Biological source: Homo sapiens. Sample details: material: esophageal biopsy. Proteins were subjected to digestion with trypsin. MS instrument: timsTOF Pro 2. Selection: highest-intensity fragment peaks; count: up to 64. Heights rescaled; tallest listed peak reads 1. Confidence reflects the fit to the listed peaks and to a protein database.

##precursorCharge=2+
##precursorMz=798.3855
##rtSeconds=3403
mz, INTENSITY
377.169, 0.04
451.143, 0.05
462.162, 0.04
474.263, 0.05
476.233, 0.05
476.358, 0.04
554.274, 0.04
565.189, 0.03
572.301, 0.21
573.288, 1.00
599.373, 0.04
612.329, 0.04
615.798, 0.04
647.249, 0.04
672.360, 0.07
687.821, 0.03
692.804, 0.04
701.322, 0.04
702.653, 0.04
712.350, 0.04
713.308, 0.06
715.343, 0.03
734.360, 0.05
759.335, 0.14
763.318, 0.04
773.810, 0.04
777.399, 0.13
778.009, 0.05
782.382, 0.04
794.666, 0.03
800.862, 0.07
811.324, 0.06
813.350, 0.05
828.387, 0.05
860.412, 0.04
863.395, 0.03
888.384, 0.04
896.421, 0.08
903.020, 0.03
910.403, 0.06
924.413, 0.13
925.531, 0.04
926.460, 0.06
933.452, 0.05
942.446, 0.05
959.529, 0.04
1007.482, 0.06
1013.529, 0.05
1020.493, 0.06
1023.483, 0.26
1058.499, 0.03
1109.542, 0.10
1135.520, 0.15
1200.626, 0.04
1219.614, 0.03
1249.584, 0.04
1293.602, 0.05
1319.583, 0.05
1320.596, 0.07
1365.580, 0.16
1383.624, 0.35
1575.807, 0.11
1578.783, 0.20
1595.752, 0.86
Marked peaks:
- 377.169: y3
- 476.233: y4
- 573.288: y5
- 672.360: y6
- 759.335: b7-H2O
- 860.412: b8-CH4SO
- 896.421: a8
- 924.413: b8
- 933.452: y8
- 1020.493: y9
- 1023.483: b9
- 1135.520: y10
- 1219.614: b11
- 1365.580: y12-H2O
- 1383.624: y12
Sequence: IVTM(ox)DSNFVPVN(deam)DK
Conf.: highly likely
Competing matches: none close
Calculated mass: 1594.7549 Da | Mass error: +1.0 ppm | Intensity explained: 43% | Bond coverage: 8 of 13 | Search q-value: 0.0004 | Source protein: Alpha-2-macroglobulin-like protein 1 (A2ML1, A8K2U0) | Location: 141-154 | Protein's organism: Homo sapiens | Observed mass: 1594.756 Da